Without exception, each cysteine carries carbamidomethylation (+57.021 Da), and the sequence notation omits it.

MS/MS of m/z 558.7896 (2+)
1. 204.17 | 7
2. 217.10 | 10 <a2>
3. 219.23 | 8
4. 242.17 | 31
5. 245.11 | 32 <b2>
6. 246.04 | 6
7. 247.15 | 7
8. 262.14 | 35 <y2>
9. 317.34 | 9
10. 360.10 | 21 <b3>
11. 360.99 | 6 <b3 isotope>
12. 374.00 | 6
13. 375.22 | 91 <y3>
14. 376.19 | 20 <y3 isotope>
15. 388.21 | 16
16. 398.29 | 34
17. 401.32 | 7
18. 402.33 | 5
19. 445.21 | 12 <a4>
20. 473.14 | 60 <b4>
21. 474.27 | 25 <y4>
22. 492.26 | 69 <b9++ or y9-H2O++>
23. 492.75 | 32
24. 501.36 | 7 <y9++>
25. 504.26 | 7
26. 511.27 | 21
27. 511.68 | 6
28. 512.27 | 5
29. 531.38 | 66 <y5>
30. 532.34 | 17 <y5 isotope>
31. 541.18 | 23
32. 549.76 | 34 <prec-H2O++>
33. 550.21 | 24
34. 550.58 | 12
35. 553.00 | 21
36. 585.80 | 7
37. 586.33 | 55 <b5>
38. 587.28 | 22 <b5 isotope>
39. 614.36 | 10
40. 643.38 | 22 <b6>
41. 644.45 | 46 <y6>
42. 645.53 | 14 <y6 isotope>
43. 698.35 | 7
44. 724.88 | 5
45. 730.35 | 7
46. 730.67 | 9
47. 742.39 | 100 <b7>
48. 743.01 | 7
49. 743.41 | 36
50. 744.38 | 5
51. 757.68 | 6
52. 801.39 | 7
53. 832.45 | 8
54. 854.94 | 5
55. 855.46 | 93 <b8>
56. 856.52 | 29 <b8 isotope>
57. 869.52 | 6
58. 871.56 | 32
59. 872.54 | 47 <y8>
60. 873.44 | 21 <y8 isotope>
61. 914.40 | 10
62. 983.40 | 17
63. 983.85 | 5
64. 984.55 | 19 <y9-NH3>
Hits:
* DEDILGVLKD (0.99)
Elemental formula: C48H81N11O19
Calculated monoisotopic mass: 1115.5710 Da
Cleavages seen: 8 of 9
Protein match: 10 kDa chaperonin (AB1Y20_008404, A0AB34IQD4)
Protein positions: 90-99
Precursor neutral mass: 1115.565 Da
Stretches of unproven order: K9-D10

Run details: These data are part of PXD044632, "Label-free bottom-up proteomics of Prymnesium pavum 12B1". The sample was taken from Prymnesium parvum. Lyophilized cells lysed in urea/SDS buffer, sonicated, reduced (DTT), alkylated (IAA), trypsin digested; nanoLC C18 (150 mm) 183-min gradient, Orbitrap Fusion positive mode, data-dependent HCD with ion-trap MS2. The proteins underwent trypsin digestion. Spectra were acquired by CID fragmentation; the instrument was Orbitrap Fusion. Low-resolution MS/MS; allow 0.5 m/z on fragment masses.